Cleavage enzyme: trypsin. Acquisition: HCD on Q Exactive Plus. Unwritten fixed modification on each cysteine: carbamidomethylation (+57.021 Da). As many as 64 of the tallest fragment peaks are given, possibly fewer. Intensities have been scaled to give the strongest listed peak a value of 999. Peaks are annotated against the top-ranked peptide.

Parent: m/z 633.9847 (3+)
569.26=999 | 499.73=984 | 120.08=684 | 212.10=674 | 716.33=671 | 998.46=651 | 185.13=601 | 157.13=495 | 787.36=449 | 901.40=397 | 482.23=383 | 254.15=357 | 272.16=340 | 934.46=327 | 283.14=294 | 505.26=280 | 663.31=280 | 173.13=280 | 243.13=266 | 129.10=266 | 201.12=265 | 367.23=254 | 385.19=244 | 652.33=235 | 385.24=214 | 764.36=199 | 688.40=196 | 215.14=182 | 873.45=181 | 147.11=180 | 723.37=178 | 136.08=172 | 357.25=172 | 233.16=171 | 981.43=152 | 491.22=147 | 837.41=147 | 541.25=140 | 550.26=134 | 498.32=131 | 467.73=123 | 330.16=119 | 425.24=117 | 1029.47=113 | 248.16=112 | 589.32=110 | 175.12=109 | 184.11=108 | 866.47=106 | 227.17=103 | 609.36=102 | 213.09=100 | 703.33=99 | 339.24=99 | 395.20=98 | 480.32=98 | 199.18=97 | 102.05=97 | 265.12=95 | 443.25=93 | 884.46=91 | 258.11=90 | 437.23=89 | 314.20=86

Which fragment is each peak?
147.11 is y1 +K; 248.16 is y2 +T; 395.20 is y3 +M[+15.9949]; 482.23 is y4 +S; 569.26 is y5 +S; 716.33 is y6 +F; 787.36 is y7 +A; 901.40 is y8 +N; 998.46 is y9 +P; 499.73 is y9^2; 550.26 is y10^2 +T; 185.13 is b2 +LA; 272.16 is b3 +S; 385.24 is b4 +I; 498.32 is b5 +L; 129.10 is y1-H2O; 505.26 is y5-CH4SO; 652.33 is y6-CH4SO; 723.37 is y7-CH4SO; 837.41 is y8-CH4SO; 934.46 is y9-CH4SO; 981.43 is y9-NH3; 467.73 is y9-CH4SO^2; 491.22 is y9-NH3^2; 541.25 is y10-H2O^2; 254.15 is b3-H2O; 367.23 is b4-H2O; 480.32 is b5-H2O; 609.36 is b6-H2O; 884.46 is b9-H2O; 157.13 is a2; 357.25 is a4; 173.13 is int. SI-CO; 184.11 is int. PN-CO; 199.18 is int. IL-CO; 201.12 is int. SI; 212.10 is int. PN; 215.14 is int. LE-CO; 227.17 is int. IL; 243.13 is int. LE; 283.14 is int. PNA; 314.20 is int. SIL; 330.16 is int. LES; 443.25 is int. SILE; 102.05 is imm(E); 120.08 is imm(F)

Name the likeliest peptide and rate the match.
* LASILESSTPNAFSSM[+15.9949]TK	confident